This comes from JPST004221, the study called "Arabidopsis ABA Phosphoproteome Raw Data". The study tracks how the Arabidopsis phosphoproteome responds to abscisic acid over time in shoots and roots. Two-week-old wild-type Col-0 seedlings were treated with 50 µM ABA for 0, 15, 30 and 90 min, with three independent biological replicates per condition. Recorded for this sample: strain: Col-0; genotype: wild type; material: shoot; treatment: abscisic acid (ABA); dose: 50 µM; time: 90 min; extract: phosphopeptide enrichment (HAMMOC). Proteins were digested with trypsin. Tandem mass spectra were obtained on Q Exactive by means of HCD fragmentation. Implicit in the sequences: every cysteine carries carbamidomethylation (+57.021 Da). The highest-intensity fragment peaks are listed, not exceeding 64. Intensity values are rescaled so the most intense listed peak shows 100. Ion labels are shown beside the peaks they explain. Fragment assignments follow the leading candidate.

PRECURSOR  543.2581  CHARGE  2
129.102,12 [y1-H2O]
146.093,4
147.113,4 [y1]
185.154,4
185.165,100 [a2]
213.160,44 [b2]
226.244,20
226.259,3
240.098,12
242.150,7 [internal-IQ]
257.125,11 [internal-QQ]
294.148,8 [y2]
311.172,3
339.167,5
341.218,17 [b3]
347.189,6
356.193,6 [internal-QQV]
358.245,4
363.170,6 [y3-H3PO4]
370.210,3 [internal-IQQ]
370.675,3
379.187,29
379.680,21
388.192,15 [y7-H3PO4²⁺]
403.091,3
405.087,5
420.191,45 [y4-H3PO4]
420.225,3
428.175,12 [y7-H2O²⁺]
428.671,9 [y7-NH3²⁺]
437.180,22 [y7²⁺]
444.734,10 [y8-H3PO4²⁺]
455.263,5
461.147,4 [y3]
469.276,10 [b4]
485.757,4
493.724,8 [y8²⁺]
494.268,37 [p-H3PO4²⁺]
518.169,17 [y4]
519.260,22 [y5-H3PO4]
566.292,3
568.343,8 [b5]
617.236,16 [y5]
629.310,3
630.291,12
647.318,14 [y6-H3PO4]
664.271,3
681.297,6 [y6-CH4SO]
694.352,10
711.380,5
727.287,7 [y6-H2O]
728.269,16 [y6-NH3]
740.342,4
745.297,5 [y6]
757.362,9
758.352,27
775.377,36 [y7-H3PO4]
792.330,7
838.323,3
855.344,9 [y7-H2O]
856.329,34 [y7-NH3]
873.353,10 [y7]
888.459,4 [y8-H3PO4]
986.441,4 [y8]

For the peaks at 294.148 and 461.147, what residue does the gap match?
With a residue mass of 166.998, serine (S) with phosphorylation matches the gap of 166.999.

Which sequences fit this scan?
VIQQVGS[Phospho]M[Oxidation]K
Match confidence: 0.99

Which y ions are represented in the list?
y1, y2, y3, y4, y5, y6, y7 and y8.

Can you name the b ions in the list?
b2, b3, b4 and b5.

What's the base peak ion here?
That peak, m/z 185.165, is a2: the first 2 residues (VI), charge 1+, minus CO.

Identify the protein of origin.
Probable disease resistance protein At4g33300 (At4g33300, Q9SZA7), residues 144 to 152 (shared; other genes: 2).